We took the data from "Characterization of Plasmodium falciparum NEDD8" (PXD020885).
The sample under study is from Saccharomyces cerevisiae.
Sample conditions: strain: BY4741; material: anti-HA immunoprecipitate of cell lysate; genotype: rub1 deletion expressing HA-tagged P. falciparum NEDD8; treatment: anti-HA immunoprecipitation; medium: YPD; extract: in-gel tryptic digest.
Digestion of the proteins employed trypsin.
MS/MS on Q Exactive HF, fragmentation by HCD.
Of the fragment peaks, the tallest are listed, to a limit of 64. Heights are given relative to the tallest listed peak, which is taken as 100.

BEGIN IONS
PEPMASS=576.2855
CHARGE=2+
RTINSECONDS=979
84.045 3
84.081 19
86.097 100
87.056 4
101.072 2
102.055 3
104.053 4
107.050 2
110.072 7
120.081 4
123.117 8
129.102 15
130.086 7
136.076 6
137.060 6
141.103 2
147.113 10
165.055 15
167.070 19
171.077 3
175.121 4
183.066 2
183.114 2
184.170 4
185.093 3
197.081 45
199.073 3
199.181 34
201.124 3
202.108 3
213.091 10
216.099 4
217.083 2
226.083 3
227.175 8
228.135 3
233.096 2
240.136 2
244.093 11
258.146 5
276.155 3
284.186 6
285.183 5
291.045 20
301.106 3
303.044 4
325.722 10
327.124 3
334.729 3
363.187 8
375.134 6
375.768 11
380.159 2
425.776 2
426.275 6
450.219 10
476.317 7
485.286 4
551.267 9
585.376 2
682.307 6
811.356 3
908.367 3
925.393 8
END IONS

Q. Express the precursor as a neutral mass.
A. It comes to 1150.556 Da, via (m/z − 1.00728) × 2.

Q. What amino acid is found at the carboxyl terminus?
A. Lysine (K)

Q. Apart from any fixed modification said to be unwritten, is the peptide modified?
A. No.

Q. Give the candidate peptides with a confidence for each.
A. LLNEMTSSEK
Certainty: very high
Could also be: n/a

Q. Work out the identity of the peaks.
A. imm. E-H2O (84.05) | imm. K-NH3 (84.08) | imm. L/I (86.10) | imm. N (87.06) | imm. E (102.06) | imm. M (104.05) | y_1-H2O (129.10) | y_1-NH3 (130.09) | y_1 (147.11) | internal SE-H2O (199.07) | a_2 (199.18) | internal NE-CO (216.10) | internal SE (217.08) | internal NE-H2O (226.08) | b_2 (227.18) | internal LN (228.14) | internal MT (233.10) | internal NE (244.09) | y_2-H2O (258.15) | y_2 (276.16) | y_3 (363.19) | internal NEM (375.13) | y_4 (450.22) | y_5 (551.27) | y_6 (682.31) | y_7 (811.36) | y_8-NH3 (908.37) | y_8 (925.39)

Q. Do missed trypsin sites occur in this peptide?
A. No, none.